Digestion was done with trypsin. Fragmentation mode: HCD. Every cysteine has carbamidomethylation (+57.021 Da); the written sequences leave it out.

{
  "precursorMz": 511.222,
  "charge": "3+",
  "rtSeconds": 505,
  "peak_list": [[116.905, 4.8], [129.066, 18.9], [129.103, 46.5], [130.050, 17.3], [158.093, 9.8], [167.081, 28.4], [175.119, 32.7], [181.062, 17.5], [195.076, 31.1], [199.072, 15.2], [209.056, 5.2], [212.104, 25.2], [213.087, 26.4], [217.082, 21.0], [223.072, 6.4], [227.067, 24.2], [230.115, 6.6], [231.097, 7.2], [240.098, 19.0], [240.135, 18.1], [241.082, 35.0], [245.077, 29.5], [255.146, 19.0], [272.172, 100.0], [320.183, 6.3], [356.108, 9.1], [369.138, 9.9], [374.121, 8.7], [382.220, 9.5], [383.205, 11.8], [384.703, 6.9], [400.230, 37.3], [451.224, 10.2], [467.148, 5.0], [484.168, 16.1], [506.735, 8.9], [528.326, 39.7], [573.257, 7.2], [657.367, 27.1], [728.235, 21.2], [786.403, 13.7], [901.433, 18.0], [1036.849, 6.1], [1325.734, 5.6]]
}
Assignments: 175.119 y1 +R, 272.172 y2 +P, 400.230 y3 +Q, 528.326 y4 +K, 657.367 y5 +E, 786.403 y6 +E, 901.433 y7 +D, 451.224 y7++, 573.257 y9++ +DE, 158.093 y1-NH3, 255.146 y2-NH3, 382.220 y3-H2O, 383.205 y3-NH3, 320.183 y5-H2O++, 384.703 y6-H2O++, 506.735 y8-H2O++, 240.098 b2-H2O, 241.082 b2-NH3, 369.138 b3-H2O, 484.168 b4-H2O, 728.235 b6-H2O, 230.115 a2, 217.082 internal ED-CO, 227.067 internal ED-H2O, 245.077 internal ED, 356.108 internal EED-H2O, 374.121 internal EED
Matches: {"QEEDEDEEKQPR": 0.99}
Mods: none | Calculated mass: 1530.6434 Da | Share of listed intensity explained: 66% | Cleavages seen: 8 of 11 | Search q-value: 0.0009 | Observed mass: 1530.644 Da | Residues whose order the peaks leave open: Q1-E3, D4-E5